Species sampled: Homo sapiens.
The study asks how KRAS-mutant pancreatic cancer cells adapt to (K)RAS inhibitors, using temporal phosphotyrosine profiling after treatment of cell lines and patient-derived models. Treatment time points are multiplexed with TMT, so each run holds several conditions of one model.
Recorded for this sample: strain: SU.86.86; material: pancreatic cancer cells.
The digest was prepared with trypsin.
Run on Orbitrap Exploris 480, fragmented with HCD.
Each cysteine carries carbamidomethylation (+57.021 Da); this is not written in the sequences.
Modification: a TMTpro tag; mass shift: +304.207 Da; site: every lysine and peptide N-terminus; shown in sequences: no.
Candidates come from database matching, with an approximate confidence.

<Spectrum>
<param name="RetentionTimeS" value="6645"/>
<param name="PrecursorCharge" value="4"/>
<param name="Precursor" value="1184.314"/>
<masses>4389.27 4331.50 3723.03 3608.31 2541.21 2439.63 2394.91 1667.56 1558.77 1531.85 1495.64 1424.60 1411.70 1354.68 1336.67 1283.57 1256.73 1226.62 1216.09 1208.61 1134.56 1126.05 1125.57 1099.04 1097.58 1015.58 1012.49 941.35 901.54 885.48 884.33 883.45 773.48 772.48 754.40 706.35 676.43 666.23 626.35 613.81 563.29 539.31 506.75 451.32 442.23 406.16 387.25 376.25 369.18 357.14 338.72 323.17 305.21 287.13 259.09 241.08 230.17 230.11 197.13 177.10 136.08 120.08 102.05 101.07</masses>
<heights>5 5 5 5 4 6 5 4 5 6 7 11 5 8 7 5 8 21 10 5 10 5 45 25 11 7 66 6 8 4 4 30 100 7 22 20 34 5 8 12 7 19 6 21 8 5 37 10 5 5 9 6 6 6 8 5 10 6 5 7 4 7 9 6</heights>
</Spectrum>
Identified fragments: 451.32 y1+; 676.43 y3+; 338.72 y3++; 773.48 y4+; 387.25 y4++; 901.54 y5+; 1015.58 y6+; 1256.73 y8+; 1531.85 y10+; 885.48 y12++; 1099.04 y15++; 1134.56 y16++; 1216.09 y17++; 376.25 b1+; 539.31 b2+; 626.35 b3+; 754.40 b4+; 883.45 b5+; 1012.49 b6+; 1125.57 b7+; 1226.62 b8+; 1354.68 b9+; 1411.70 b10+; 1558.77 b11+; 1126.05 y16-NH3++; 1208.61 b8-H2O+; 1336.67 b9-H2O+; 1097.58 a7+; 230.11 internal TQ; 241.08 internal EE-H2O; 259.09 internal EE; 287.13 internal TQG; 323.17 internal QPP; 406.16 internal FEE; 666.23 internal PY[Phospho]STH; 101.07 imm(Q); 102.05 imm(E); 120.08 imm(F); 136.08 imm(Y); 305.21 intact tag
Proposed sequence: AYSQEEITQGFEETGDTLYAPY[Phospho]STHFQLQNQPPQK
Estimated confidence: 95%
Close rivals: none
Modified residues: phosphorylation on Y22 | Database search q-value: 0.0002 | Protein match: Retinoic acid-induced protein 3 (GPRC5A, Q8NFJ5) | Position in protein: 299-333 | Species: Homo sapiens | Order not fixed by the main ion series: E12-L18, P21-S23, T24-H25, F26-Q27, L28-Q29, P33-Q34